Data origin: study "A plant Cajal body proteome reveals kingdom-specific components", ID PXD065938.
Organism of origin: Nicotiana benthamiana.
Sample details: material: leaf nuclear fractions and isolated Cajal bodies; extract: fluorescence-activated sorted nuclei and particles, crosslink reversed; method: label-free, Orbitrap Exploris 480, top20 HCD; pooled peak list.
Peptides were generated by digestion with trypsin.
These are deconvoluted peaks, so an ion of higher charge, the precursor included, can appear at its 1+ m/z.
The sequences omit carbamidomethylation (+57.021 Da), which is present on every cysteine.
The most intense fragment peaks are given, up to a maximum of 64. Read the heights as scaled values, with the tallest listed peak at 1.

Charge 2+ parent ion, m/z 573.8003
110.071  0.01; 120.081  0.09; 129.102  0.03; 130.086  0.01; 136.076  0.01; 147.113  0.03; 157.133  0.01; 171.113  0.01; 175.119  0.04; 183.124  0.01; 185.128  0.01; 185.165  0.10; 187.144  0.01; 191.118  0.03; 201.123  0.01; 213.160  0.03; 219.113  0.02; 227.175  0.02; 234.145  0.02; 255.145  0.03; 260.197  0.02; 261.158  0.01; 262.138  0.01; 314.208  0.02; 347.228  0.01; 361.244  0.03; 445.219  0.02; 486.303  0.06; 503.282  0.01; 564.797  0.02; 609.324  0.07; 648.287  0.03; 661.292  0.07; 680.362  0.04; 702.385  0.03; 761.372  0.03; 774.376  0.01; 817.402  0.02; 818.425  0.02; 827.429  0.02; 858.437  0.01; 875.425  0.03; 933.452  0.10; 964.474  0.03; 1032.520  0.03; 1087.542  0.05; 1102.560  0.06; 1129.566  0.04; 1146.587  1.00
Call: [Delta:H(2)C(2)]-RFDTDLTPR - likely
Neutral mass: 1145.586 Da
Fragment annotation: 175.119 is y1 +R | 486.303 is y4 +LTP | 817.402 is y7 +DTD | 964.474 is y8 +F | 183.124 is b1 +[Delta:H(2)C(2)]-R | 445.219 is b3 +FD | 661.292 is b5 +TD | 774.376 is b6 +L | 875.425 is b7 +T | 255.145 is y2-17 | 564.797 is p-18^2+ | 1146.587 is p | 120.081 is imm F